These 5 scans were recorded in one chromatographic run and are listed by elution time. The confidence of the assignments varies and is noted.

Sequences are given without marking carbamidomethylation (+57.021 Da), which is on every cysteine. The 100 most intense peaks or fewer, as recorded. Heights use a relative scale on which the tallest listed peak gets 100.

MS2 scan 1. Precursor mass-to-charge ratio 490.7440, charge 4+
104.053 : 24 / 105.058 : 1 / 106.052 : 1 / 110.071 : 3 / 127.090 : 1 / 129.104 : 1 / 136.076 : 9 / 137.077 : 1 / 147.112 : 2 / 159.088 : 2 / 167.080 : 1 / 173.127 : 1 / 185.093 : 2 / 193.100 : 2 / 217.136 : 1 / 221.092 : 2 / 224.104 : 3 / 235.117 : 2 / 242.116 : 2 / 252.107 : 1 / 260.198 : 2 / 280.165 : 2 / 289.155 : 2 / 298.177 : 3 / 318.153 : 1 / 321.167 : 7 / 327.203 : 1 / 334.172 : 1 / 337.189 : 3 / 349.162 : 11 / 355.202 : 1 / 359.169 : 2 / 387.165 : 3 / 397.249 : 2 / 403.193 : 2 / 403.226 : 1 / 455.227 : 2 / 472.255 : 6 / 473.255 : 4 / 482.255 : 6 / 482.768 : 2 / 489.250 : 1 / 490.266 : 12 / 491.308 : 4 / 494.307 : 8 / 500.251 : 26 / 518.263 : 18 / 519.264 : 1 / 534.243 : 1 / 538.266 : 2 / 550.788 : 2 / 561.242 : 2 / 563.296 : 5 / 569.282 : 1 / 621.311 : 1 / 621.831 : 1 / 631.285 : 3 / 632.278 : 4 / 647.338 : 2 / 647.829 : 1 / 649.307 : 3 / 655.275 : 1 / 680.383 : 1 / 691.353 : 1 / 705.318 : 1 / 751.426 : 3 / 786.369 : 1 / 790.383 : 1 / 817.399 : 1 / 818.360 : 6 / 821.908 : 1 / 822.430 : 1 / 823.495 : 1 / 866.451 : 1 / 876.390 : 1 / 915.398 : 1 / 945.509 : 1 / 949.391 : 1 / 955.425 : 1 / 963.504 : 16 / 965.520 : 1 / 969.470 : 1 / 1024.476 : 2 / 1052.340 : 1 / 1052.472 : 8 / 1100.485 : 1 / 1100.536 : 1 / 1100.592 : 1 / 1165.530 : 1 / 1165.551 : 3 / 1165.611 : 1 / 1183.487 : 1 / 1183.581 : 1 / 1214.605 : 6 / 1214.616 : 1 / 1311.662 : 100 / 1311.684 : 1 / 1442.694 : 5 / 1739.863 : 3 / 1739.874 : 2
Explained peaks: y1 = 147.112 | y2 = 260.198 | y3 = 397.249 | y4 = 494.307 | y5 = 680.383 | y6 = 751.426 | y7 = 866.451 | y8 = 963.504 | y8²⁺ = 482.255 | y9²⁺ = 550.788 | y11 = 1214.605 | y12 = 1311.662 | y13 = 1442.694 | y15²⁺ = 821.908 | y16 = 1739.863 | b2 = 221.092 | b5 = 518.263 | b6 = 649.307 | y8-H2O = 945.509 | y12-H2O²⁺ = 647.338 | y12-NH3²⁺ = 647.829 | b4-H2O = 387.165 | b5-H2O = 500.251 | b6-H2O = 631.285 | a2 = 193.100 | a5 = 490.266 | internal-PS-H2O = 167.080 | internal-PS = 185.093 | internal-GPS-H2O = 224.104 | internal-HP = 235.117 | internal-GPS = 242.116 | internal-GGH = 252.107 | internal-PSL-H2O = 280.165 | internal-PSL = 298.177 | internal-PGGH = 349.162 | internal-PGGHPD = 561.242 | Imm-M = 104.053 | Imm-H = 110.071 | Imm-Y = 136.076 | Imm-M+i = 105.058 | b5+i = 519.264
Potential peptides: {"YGPSLMPGGHPDAWPHIK": "almost certain, 99%"}
Modifications: none; Theoretical neutral mass: 1958.9461 Da; Precursor mass error: +0.4 ppm; Matched intensity: 75%; Precursor neutral mass: 1958.947 Da

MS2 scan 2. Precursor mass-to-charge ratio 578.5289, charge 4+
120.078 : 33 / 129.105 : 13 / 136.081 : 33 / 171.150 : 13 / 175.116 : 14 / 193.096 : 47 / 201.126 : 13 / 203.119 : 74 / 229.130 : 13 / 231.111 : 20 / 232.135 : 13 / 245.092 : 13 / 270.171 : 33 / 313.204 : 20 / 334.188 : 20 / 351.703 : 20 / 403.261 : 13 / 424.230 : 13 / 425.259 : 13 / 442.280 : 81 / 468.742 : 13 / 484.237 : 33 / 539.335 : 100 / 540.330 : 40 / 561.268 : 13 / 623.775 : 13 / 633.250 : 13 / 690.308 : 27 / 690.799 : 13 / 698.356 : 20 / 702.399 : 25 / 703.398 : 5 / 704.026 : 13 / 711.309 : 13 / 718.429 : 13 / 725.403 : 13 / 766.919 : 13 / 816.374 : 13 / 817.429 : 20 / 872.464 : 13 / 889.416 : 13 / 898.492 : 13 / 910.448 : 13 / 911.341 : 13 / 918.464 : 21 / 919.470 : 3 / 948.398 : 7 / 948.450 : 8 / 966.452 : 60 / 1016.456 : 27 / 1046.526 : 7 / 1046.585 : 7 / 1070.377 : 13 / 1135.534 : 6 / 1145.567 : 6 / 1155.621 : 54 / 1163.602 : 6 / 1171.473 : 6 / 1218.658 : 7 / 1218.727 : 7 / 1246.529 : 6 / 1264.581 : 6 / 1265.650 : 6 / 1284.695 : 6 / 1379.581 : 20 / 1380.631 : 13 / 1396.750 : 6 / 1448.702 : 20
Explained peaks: y4 = 442.280 | y5 = 539.335 | y5²⁺ = 270.171 | y6 = 702.399 | y6²⁺ = 351.703 | y7 = 817.429 | y8 = 918.464 | y4-NH3 = 425.259 | a2 = 203.119 | y6+i = 703.398 | y8+i = 919.470
Potential peptides: {"MVPSKPM(ox)CVEAFTDYPPLGR": "about even, 50%", "M(ox)VPSKPMCVEAFTDYPPLGR": "less likely, 35%"}
Precursor neutral mass: 2310.086 Da

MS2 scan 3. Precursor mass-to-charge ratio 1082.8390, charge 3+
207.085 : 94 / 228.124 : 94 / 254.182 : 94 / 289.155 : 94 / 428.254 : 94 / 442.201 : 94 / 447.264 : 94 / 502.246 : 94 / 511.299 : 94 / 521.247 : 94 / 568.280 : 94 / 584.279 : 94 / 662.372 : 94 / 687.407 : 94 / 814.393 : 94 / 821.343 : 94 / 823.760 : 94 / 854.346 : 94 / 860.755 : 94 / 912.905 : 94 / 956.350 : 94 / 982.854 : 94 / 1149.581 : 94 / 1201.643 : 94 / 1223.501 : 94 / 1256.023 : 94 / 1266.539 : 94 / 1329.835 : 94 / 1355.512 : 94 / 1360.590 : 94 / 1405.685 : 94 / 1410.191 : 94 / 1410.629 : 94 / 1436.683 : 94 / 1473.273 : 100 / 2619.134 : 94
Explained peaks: y7 = 814.393 | y16²⁺ = 912.905 | y22²⁺ = 1266.539 | y23 = 2619.134 | y24²⁺ = 1360.590 | b4 = 428.254 | b13-NH3 = 1405.685
Potential peptides: {"LNLSVTSPYNADFDGDEMNLHVPQSPETR": "about even, 60%", "something unlisted": "about even, 40%"}
Precursor neutral mass: 3245.495 Da

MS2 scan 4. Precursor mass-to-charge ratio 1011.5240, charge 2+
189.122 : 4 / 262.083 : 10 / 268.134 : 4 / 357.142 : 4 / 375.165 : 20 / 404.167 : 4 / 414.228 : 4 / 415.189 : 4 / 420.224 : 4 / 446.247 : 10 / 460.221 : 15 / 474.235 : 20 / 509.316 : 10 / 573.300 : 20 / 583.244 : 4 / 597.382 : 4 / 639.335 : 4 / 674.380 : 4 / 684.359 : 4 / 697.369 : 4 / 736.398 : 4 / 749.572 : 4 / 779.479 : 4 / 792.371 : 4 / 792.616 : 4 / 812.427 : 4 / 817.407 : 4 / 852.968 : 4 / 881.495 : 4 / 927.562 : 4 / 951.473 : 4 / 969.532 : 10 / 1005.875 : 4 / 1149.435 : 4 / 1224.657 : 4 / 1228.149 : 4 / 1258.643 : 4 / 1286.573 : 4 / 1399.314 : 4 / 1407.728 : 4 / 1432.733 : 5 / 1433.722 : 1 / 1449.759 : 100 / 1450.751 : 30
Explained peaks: y7 = 736.398 | y14 = 1449.759 | b2 = 262.083 | b3 = 375.165 | b4 = 474.235 | b5 = 573.300 | y14+i = 1450.751
Potential peptides: {"NM(ox)IVVPEMIGSVVGVYNGK": "highly likely, 90%"}
Modifications: oxidation on M2; Theoretical neutral mass: 2021.0326 Da; Precursor mass error: +0.4 ppm; Matched intensity: 53%; Precursor neutral mass: 2021.033 Da

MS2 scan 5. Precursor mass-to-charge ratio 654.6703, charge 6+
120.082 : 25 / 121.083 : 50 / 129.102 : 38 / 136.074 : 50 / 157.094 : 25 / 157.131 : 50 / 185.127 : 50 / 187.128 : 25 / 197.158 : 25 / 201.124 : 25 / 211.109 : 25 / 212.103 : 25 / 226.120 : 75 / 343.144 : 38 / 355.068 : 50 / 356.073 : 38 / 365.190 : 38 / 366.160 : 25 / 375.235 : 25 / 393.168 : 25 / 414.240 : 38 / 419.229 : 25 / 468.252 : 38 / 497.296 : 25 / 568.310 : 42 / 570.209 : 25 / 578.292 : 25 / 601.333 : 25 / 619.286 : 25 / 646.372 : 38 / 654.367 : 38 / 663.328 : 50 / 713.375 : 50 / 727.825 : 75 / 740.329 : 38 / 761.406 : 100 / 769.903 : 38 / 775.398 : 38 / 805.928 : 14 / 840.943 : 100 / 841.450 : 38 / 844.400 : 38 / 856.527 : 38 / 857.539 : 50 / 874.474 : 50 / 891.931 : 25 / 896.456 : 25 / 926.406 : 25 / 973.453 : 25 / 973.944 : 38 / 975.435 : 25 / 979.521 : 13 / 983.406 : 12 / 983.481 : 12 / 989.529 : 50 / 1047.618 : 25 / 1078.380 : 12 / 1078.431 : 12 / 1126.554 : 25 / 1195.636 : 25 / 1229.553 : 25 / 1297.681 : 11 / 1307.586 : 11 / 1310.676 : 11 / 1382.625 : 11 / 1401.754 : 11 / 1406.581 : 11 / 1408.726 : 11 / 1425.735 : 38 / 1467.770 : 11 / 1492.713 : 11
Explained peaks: y3 = 375.235 | y8 = 856.527 | y9²⁺ = 497.296 | y11 = 1195.636 | y13 = 1425.735 | y14²⁺ = 769.903 | y16²⁺ = 840.943 | b2 = 185.127 | b7 = 713.375 | y13-NH3 = 1408.726 | y14-NH3²⁺ = 761.406 | b14-NH3 = 1492.713 | a2 = 157.131 | internal-PNM = 343.144 | internal-AAYI = 419.229 | Imm-Y = 136.074 | y16²⁺+i = 841.450
Potential peptides: {"ALPNMSVWRPADGNEVSAAYIAALETDSHPSIIALSR": "highly likely, 90%"}
Modifications: none; Theoretical neutral mass: 3921.9683 Da; Precursor mass error: +2.5 ppm; Matched intensity: 31%; Precursor neutral mass: 3921.978 Da

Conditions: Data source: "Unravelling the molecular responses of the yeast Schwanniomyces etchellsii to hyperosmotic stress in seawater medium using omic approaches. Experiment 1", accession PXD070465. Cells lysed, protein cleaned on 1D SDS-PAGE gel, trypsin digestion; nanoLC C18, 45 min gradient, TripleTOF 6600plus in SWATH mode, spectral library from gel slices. Recorded for this sample: organism: Schwanniomyces etchellsii; strain: CECT 11406; material: yeast cells. The protease here was trypsin. Spectrometer: TripleTOF 6600+.